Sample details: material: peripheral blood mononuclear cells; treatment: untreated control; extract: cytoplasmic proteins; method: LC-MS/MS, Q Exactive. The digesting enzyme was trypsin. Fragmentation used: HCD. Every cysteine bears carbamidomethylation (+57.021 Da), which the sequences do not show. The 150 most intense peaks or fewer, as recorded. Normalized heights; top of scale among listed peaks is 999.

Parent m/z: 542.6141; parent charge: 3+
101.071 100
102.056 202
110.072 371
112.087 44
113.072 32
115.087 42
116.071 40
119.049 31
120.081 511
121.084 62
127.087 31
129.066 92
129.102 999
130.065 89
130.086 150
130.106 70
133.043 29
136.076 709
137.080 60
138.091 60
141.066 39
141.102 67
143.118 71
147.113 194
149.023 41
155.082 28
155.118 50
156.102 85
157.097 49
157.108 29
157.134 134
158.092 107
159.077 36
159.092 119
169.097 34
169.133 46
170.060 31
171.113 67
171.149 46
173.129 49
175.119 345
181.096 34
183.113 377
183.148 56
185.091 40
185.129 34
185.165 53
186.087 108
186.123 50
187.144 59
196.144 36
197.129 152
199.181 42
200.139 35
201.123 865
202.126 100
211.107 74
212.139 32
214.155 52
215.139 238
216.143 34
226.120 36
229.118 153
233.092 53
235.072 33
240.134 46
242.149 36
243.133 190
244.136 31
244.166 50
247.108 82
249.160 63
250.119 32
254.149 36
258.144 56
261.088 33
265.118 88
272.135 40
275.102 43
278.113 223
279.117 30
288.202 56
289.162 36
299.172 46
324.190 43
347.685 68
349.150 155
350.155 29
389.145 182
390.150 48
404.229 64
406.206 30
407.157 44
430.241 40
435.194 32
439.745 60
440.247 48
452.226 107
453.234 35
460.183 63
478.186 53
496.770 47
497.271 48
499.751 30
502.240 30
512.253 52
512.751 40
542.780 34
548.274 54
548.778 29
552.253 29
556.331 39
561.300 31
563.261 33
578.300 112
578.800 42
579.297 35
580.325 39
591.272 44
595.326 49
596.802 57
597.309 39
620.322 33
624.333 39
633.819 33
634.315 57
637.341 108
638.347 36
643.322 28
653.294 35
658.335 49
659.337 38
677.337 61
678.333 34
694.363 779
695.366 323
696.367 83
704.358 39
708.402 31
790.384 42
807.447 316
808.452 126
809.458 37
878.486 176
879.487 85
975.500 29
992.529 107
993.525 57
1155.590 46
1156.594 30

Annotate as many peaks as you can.
175.119 (y1), 289.162 (y2), 452.226 (y3), 580.325 (y4), 637.341 (y5), 694.363 (y6), 347.685 (y6(2+)), 807.447 (y7), 404.229 (y7(2+)), 878.486 (y8), 439.745 (y8(2+)), 992.529 (y9), 496.770 (y9(2+)), 1155.590 (y10), 578.300 (y10(2+)), 229.118 (b2), 634.315 (b5), 157.108 (y1-H2O), 158.092 (y1-NH3), 272.135 (y2-NH3), 435.194 (y3-NH3), 620.322 (y5-NH3), 677.337 (y6-NH3), 975.500 (y9-NH3), 633.819 (y11-H2O(2+)), 211.107 (b2-H2O), 324.190 (b3-H2O), 102.056 (a1), 201.123 (a2), 242.149 (AIG internal), 299.172 (NAI internal), 349.150 (YNA internal), 389.145 (EYN-H2O internal), 406.206 (KYN internal), 407.157 (EYN internal), 112.087 (Imm-R-NH3), 136.076 (Imm-Y), 137.080 (Imm-Y M+1), 202.126 (a2 M+1), 350.155 (YNA internal M+1), 390.150 (EYN-H2O internal M+1), 440.247 (y8(2+) M+1), 453.234 (y3 M+1), 497.271 (y9(2+) M+1), 578.800 (y10(2+) M+1), 579.297 (y10(2+) M+2), 638.347 (y5 M+1), 695.366 (y6 M+1), 696.367 (y6 M+2), 808.452 (y7 M+1), 809.458 (y7 M+2), 879.487 (y8 M+1), 993.525 (y9 M+1), 1156.594 (y10 M+1)

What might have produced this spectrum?
EVLEYNAIGGKYNR
Probability: 99%
Other contenders: n/a

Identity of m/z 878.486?
The peak at m/z 878.486 is the ion y8, which here means the last 8 residues (AIGGKYNR), charge 1+.

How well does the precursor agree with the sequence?
Theoretical m/z 542.6142; mass error -0.3 ppm.

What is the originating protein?
Farnesyl pyrophosphate synthase (FDPS, P14324), residues 113 to 126.

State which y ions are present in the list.
y1, y2, y3, y4, y5, y6, y7, y8, y9 and y10.